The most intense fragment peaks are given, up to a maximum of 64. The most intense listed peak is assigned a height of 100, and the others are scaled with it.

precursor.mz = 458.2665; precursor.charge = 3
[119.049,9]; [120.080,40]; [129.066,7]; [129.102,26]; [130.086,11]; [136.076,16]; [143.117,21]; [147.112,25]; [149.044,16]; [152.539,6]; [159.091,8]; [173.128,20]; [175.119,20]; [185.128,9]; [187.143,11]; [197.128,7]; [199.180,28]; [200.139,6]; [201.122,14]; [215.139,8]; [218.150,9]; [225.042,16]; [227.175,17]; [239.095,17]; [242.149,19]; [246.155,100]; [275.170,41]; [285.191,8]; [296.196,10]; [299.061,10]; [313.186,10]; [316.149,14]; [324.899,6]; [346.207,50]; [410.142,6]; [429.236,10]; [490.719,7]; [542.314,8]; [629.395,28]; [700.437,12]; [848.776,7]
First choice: ILSLDMAGLIAGAK
Estimated confidence: 99%
Mods: none; Formula: C61H109N15O18S; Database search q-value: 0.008; Neutral mass: 1371.778 Da
Fragment assignments:
129.102  y1-H2O
130.086  y1-NH3
147.112  y1
199.180  a2
200.139  y2-H2O
201.122  y2-NH3
218.150  y2
227.175  b2
242.149  internal-AGL
275.170  y3
296.196  b3-H2O
313.186  internal-IAGA
316.149  internal-SLD
346.207  y4
429.236  internal-LSLD
542.314  b5
629.395  y7
700.437  y8

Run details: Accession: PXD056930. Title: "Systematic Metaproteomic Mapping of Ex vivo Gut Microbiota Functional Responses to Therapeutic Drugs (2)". Sample details: organism: human gut metagenome; material: feces (ex vivo cultured gut microbiota). The proteins underwent trypsin digestion. Instrument and fragmentation method: Orbitrap Exploris 480, HCD.